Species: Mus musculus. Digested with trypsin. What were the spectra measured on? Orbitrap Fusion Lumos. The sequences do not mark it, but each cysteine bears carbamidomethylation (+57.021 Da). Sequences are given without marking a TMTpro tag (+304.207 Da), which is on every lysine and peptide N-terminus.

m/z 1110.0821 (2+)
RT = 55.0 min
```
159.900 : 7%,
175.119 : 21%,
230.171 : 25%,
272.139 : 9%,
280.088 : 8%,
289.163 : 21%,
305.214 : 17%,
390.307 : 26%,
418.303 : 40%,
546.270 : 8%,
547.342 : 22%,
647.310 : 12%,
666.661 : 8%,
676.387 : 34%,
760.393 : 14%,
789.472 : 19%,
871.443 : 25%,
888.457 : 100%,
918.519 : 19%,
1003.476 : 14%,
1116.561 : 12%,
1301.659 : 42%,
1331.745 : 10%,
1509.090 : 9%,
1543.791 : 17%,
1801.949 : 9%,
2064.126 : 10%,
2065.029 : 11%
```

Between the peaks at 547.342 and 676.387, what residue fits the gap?
The step is 129.045; glutamate (E) has residue mass 129.043 and matches it.

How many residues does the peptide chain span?
It has 16 residues.

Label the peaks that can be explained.
* 888.457 = y7
* 1301.659 = y11
* 418.303 = b1
* 676.387 = b3
* 390.307 = a1
* 871.443 = y7-NH3
* 547.342 = b2
* 289.163 = y2
* 175.119 = y1
* 918.519 = b5
* 789.472 = b4
* 1543.791 = y13
* 305.214 = tag ion
* 1003.476 = y8
* 760.393 = y6
* 647.310 = y5
* 1116.561 = y9
* 1801.949 = b13
* 272.139 = y2-NH3
* 546.270 = y4

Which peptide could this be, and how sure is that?
IEELEGQLDQLTQENR
Assignment confidence: very high

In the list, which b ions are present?
b1, b2, b3, b4, b5 and b13.

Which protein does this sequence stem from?
IQ motif and SEC7 domain-containing protein 2 (Iqsec2, Q5DU25), residues 44 to 59.

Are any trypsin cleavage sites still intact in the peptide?
No, none.

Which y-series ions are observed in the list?
y1, y2, y4, y5, y6, y7, y8, y9, y11 and y13.